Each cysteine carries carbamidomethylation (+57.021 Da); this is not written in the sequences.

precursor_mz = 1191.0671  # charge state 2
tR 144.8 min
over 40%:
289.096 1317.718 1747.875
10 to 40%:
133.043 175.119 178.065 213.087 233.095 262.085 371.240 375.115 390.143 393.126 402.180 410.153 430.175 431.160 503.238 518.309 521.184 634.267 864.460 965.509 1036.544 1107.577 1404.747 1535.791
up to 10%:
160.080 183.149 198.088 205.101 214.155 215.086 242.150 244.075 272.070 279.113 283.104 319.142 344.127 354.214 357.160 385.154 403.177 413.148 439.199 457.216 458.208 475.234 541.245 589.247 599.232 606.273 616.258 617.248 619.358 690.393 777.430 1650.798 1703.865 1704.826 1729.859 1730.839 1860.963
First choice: MTCQLPDMSPIAATSSATFPVR
Reliability: weak, 50%
Other contenders: MTCQIPDMSPIAATSSATFPVR, weak, 50%
These differ only by I and L, which have the same mass.
What each peak is, assuming the first: 175.119: y1, 371.240: y3, 518.309: y4, 619.358: y5, 690.393: y6, 777.430: y7, 864.460: y8, 965.509: y9, 1036.544: y10, 1107.577: y11, 1317.718: y13, 1404.747: y14, 1535.791: y15, 1650.798: y16, 1747.875: y17, 1860.963: y18, 233.095: b2, 393.126: b3, 521.184: b4, 634.267: b5, 354.214: y3-NH3, 1729.859: y17-H2O, 1730.839: y17-NH3, 215.086: b2-H2O, 375.115: b3-H2O, 616.258: b5-H2O, 617.248: b5-NH3, 205.101: a2, 606.273: a5, 213.087: internal-PD, 214.155: internal-QL-CO, 242.150: internal-QL, 244.075: internal-TC-H2O, 262.085: internal-TC, 289.096: internal-CQ, 344.127: internal-PDM, 390.143: internal-TCQ, 402.180: internal-CQL, 431.160: internal-PDMS, 133.043: immonium C(cam)

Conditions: The study covers Candida albicans and Proteus mirabilis HI4320. Sample conditions: strain: HI4320; medium: KBM cell culture medium; treatment: none (unconditioned medium); time: 5 h. The digestion used trypsin. MS used: Q Exactive HF.